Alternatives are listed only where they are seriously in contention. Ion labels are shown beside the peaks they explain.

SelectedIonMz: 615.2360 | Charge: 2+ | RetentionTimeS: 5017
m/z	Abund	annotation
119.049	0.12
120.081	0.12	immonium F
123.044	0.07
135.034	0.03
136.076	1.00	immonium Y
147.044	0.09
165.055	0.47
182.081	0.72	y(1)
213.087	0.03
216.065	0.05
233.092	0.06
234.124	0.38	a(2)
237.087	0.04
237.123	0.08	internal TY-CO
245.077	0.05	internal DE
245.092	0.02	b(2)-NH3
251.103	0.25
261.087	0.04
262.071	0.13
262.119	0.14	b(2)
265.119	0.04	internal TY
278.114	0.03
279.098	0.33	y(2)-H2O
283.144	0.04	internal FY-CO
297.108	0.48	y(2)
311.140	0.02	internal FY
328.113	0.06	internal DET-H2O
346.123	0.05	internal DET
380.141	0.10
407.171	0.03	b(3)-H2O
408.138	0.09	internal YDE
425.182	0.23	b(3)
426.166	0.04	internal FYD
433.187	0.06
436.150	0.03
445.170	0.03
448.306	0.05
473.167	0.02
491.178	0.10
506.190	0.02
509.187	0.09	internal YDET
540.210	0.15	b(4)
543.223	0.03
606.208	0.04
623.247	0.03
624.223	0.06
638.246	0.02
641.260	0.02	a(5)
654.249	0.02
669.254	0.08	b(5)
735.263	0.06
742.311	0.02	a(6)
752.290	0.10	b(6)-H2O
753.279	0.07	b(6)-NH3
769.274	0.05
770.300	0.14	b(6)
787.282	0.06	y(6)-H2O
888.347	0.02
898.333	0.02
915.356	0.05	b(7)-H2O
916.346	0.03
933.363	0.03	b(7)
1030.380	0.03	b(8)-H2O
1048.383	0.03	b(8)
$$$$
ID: NFYDETYDY
Est. probability: 99%
Also possible: none found
Mods: none; Elemental formula: C57H68N10O21; Precursor mass error: +1.1 ppm; Intensity explained: 69%; Backbone bonds with an ion: 7 of 8; From protein: Heterogeneous nuclear ribonucleoprotein K (HNRNPK, P61978); Position in protein: 228-236; Precursor neutral mass: 1228.457 Da; Order not fixed by the main ion series: N1-F2

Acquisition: Sample source (organism): Homo sapiens. Take into account that no protease digestion was applied to these peptides. Mass spectrometer: Orbitrap Ascend.